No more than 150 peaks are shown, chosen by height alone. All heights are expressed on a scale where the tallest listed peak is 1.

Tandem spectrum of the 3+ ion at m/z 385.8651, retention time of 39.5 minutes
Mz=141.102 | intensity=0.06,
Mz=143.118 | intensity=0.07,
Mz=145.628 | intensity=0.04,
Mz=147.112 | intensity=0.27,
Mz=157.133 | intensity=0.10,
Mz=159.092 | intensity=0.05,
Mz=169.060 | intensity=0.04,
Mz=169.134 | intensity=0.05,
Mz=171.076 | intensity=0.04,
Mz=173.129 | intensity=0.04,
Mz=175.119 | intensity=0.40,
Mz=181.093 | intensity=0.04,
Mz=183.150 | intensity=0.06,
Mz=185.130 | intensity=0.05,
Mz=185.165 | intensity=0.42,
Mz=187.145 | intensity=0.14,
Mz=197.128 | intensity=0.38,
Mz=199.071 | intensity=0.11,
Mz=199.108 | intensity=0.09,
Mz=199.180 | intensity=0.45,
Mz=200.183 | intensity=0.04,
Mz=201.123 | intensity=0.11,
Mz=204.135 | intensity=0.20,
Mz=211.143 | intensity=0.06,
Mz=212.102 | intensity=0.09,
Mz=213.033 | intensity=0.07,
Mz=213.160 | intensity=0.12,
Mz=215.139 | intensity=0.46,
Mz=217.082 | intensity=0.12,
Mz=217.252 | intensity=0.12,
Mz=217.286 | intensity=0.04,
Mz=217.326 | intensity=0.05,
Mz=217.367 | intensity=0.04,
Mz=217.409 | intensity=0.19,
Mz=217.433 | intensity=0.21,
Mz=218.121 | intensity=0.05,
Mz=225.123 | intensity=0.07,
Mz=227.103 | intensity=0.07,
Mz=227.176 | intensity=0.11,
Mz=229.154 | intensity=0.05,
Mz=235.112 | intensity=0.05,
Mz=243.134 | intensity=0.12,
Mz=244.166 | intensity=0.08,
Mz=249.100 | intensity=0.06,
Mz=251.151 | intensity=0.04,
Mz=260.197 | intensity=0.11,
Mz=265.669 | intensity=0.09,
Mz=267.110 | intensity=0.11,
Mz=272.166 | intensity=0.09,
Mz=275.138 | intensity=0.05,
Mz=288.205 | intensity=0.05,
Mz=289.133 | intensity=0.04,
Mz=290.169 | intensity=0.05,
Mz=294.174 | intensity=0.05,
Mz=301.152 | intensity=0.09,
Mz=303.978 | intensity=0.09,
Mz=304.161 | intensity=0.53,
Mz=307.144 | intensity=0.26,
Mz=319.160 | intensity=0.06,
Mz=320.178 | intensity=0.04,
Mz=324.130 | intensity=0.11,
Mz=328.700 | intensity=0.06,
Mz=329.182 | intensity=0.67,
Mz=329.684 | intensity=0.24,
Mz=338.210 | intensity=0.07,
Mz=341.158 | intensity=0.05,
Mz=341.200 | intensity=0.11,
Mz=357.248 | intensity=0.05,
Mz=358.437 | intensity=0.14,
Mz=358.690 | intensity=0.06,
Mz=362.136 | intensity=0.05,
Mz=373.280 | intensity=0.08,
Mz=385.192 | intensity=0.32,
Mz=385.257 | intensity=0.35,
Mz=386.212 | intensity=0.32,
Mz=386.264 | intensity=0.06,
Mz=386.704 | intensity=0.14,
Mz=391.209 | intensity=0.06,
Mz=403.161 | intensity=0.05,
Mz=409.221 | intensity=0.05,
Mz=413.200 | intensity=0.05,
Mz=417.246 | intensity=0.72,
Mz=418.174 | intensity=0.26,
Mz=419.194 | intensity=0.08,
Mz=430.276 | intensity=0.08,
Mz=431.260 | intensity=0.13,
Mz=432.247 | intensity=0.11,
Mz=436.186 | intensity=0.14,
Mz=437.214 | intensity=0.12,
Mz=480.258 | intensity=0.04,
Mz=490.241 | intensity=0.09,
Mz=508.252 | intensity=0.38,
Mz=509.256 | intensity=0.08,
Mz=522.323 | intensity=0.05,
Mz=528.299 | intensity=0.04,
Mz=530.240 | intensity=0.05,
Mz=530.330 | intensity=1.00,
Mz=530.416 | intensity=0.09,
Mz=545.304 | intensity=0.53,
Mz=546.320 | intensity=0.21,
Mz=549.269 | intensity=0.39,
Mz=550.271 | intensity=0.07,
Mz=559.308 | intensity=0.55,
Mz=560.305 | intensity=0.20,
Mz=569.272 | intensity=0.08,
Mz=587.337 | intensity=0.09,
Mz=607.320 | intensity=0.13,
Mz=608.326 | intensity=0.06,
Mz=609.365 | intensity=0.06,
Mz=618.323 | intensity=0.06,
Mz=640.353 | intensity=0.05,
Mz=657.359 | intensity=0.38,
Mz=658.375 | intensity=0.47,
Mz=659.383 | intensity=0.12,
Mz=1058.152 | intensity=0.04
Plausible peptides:
  EHGIAVLEC[+57.0215]K	high, 99%
Mods: carbamidomethylation on C9
Calculated monoisotopic mass: 1154.5754 Da
Precursor error: -1.7 ppm
Backbone bonds with an ion: 8 of 9
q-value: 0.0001
Protein match: Obscurin-like protein 1 (OBSL1, E1BNH9)
Observed mass: 1154.573 Da
Order not shown by the fragments: E1-H2
Fragment ions:
147.112 y(1)
307.144 y(2)
436.186 y(3)
549.269 y(4)
275.138 y(4)²⁺
267.110 b(2)
324.130 b(3)
437.214 b(4)
508.252 b(5)
607.320 b(6)
304.161 b(6)²⁺
289.133 y(2)-H2O
418.174 y(3)-H2O
249.100 b(2)-H2O
490.241 b(5)-H2O
409.221 a(4)
480.258 a(5)
509.256 b(5)+i
550.271 y(4)+i
608.326 b(6)+i

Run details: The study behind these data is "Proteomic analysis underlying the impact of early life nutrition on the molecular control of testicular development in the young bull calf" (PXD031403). The origin of the sample is Bos taurus. Recorded for this sample: material: testes parenchyma. The sample was digested using trypsin. Acquisition details: instrument Q Exactive, fragmentation HCD.